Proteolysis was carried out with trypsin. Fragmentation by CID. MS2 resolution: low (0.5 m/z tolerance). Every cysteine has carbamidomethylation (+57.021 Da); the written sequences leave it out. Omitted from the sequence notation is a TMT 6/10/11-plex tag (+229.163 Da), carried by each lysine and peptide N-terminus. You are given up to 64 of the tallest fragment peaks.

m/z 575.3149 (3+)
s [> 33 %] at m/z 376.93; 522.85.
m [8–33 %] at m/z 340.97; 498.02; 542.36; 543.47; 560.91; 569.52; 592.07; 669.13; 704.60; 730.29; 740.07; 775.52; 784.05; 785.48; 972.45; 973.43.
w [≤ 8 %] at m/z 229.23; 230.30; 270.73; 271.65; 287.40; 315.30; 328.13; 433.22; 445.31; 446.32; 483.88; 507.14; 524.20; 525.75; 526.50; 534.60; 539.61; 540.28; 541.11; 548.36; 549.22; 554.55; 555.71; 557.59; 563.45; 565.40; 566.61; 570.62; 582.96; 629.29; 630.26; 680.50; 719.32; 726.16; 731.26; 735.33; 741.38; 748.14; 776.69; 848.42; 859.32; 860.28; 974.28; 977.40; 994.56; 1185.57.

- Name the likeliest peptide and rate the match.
  GPRPDLETSPGAAAR [0.99]

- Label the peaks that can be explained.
  b3++ 270.73
b5++ 376.93
b6++ 433.22
y5 445.31
b7++ 498.02
y6-H2O 524.20
b3 540.28
y6 542.36
b8++ 548.36
prec-H2O+++ 569.52
b9-H2O++ 582.96
b9++ 592.07
y7 629.29
y7 iso1 630.26
b11++ 669.13
b12++ 704.60
y14++ 719.32
y8 730.29
y8 iso1 731.26
b5-NH3 735.33
b13++ 740.07
b14++ 775.52
y9 859.32
y9 iso1 860.28
y10 972.45
y10 iso1 973.43
b7 994.56